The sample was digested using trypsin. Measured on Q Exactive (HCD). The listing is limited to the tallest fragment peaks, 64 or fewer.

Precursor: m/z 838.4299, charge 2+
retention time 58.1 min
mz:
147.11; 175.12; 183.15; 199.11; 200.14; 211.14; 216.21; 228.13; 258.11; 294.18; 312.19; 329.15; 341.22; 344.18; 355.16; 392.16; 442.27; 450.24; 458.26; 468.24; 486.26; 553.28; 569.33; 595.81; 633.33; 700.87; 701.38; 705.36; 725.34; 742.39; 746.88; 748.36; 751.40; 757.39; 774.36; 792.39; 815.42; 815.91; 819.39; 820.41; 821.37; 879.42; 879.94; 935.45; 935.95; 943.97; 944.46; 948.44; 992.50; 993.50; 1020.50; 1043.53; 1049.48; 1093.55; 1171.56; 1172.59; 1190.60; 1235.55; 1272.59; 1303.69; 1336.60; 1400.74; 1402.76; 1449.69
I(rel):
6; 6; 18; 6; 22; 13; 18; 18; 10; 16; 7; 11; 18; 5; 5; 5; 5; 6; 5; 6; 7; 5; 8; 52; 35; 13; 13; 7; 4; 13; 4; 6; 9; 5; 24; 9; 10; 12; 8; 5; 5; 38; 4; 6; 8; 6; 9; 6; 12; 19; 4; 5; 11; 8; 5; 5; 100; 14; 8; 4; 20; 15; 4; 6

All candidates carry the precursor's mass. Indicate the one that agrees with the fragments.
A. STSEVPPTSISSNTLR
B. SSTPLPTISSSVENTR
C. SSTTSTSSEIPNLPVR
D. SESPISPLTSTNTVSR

Select B (SSTPLPTISSSVENTR). b and y ions with a match: 3 for A, 13 for B, 4 for C and 1 for D.

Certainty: 99%
Ions assigned:
175.12  y1
705.36  y6
792.39  y7
879.42  y8
992.50  y9
1093.55  y10
1190.60  y11
595.81  y11^2+
1303.69  y12
1400.74  y13
700.87  y13^2+
751.40  y14^2+
486.26  b5
1172.59  y11-18
742.39  y14-18^2+
258.11  b3-18
355.16  b4-18
468.24  b5-18
458.26  a5
183.15  internal PL-28
199.11  internal TP
211.14  internal PL
294.18  internal TPL-18
312.19  internal TPL
701.38  y13^2+ 13C
Likely interfering peptide: NLLTGETEADPEM[+15.9949]IK, 2+, precursor 838.91. Ions: y1 147.11, b2 228.13, b3 341.22, b4 442.27, y5 633.33, y6 748.36, y7 819.39, y8 948.44, y9 1049.48, y11 1235.55, y12 1336.60, y13 1449.69